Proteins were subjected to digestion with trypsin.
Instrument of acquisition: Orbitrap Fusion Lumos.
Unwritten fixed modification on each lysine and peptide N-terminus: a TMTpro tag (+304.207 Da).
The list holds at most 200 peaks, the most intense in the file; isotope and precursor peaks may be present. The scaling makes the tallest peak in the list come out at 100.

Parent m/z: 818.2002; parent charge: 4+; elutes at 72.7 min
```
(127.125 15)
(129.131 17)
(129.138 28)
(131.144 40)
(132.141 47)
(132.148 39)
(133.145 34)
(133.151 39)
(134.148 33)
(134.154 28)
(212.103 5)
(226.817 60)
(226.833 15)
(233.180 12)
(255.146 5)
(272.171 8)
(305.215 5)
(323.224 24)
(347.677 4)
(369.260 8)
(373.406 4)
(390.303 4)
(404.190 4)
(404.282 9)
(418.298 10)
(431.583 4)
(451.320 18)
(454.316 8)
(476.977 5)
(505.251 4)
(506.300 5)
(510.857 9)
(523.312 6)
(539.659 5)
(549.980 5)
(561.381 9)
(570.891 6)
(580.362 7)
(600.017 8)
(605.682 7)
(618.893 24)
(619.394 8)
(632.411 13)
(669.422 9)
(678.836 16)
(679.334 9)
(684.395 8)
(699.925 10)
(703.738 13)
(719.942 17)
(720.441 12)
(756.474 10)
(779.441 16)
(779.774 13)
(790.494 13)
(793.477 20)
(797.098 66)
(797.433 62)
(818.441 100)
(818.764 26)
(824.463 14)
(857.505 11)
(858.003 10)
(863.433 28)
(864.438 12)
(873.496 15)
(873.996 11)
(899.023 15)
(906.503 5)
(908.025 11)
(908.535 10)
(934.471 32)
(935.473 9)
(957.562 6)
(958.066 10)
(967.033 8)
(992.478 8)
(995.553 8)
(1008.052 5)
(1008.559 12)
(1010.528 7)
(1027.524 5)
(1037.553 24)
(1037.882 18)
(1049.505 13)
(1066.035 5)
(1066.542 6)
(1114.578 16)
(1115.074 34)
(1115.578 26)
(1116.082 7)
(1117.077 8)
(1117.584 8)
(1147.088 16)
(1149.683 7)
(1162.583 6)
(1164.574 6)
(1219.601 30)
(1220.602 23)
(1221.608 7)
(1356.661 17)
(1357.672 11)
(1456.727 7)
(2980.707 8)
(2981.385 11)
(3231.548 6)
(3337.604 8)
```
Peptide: KLGLTN[Deamidated]TTFQTVHGLDAPGQFSTAR - almost certain
PTMs: deamidation on N6; Chemical formula: C133[13C]14H235N35[15N]4O44; Monoisotopic mass: 3268.7701 Da; Bond coverage: 16 of 24; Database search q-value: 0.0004; Order taken from the database: L2-G3, P18-R25
Identified fragments:
tag reporter: 132.14
tag reporter: 131.14
tag reporter: 133.15
tag reporter: 132.15
tag reporter: 133.15
tag reporter: 134.15
y9: 934.47
y12: 1219.60
tag reporter: 134.15
tag reporter: 129.14
y8: 863.43
b6++: 618.89
y12 iso1: 1220.60
b9++: 793.48
y13: 1356.66
tag reporter: 129.13
b8++: 719.94
b16+++: 779.44
y13++: 678.84
tag reporter: 127.13
b11-H2O++: 899.02
y10: 1049.51
b16+++ iso1: 779.77
b8++ iso1: 720.44
y8 iso1: 864.44
b10++: 857.51
b11++: 908.03
y13 iso1: 1357.67
b10++ iso1: 858.00
b12++ iso1: 958.07
b11++ iso1: 908.54
b5++: 561.38
y9 iso1: 935.47
b7++: 669.42
b4++: 510.86
y13++ iso1: 679.33
b13+++: 684.40
b6++ iso1: 619.39
b3++: 454.32
b1++: 369.26
y12 iso2: 1221.61
b12++: 957.56
y11: 1162.58
cleaved tag: 305.22